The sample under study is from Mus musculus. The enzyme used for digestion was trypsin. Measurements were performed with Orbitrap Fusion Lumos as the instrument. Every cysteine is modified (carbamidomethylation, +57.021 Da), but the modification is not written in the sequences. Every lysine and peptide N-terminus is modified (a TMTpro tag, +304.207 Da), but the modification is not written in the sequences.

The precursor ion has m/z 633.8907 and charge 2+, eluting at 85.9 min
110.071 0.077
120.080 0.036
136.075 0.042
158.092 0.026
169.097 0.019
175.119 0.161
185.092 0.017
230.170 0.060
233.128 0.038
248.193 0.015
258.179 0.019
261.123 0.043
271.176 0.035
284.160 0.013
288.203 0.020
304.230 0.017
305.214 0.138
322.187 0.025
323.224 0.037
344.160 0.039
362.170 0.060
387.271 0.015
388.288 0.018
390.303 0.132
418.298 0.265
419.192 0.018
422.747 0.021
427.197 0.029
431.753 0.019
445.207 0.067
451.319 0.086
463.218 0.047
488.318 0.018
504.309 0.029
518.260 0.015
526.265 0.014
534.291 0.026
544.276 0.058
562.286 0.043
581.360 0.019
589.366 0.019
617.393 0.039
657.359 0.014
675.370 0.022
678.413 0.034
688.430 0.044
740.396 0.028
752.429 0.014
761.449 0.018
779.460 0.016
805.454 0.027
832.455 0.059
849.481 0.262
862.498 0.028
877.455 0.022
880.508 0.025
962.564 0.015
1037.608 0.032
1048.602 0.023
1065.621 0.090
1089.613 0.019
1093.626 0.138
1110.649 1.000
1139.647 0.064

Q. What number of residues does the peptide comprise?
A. Length: 8 residues.

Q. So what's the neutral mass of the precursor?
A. Taking the proton mass 1.00728 off the m/z and then multiplying by 2 gives 1265.767 Da.

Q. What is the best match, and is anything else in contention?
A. IPYTTVLR
Estimated confidence: secure, 99%

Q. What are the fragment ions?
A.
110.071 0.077 ?
120.080 0.036 ?
136.075 0.042 immonium Y
158.092 0.026 y1-NH3
169.097 0.019 ?
175.119 0.161 y1
185.092 0.017 ?
230.170 0.060 ?
233.128 0.038 ?
248.193 0.015 ?
258.179 0.019 ?
261.123 0.043 ?
271.176 0.035 y2-NH3
284.160 0.013 ?
288.203 0.020 y2
304.230 0.017 ?
305.214 0.138 intact tag
322.187 0.025 ?
323.224 0.037 ?
344.160 0.039 int. PYT-H2O
362.170 0.060 int. PYT
387.271 0.015 y3
388.288 0.018 ?
390.303 0.132 a1
418.298 0.265 b1
419.192 0.018 ?
422.747 0.021 ?
427.197 0.029 ?
431.753 0.019 ?
445.207 0.067 ?
451.319 0.086 ?
463.218 0.047 int. PYTT
488.318 0.018 y4
504.309 0.029 ?
518.260 0.015 ?
526.265 0.014 ?
534.291 0.026 ?
544.276 0.058 ?
562.286 0.043 int. PYTTV
581.360 0.019 ?
589.366 0.019 y5
617.393 0.039 ?
657.359 0.014 ?
675.370 0.022 int. PYTTVL
678.413 0.034 b3
688.430 0.044 ?
740.396 0.028 ?
752.429 0.014 y6
761.449 0.018 b4-H2O
779.460 0.016 b4
805.454 0.027 ?
832.455 0.059 y7-NH3
849.481 0.262 y7
862.498 0.028 b5-H2O
877.455 0.022 ?
880.508 0.025 b5
962.564 0.015 ?
1037.608 0.032 ?
1048.602 0.023 ?
1065.621 0.090 ?
1089.613 0.019 ?
1093.626 0.138 ?
1110.649 1.000 ?
1139.647 0.064 ?

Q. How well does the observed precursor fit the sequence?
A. Calc. m/z 633.8907, error 0.0 ppm.

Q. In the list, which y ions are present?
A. y1, y2, y3, y4, y5, y6 and y7.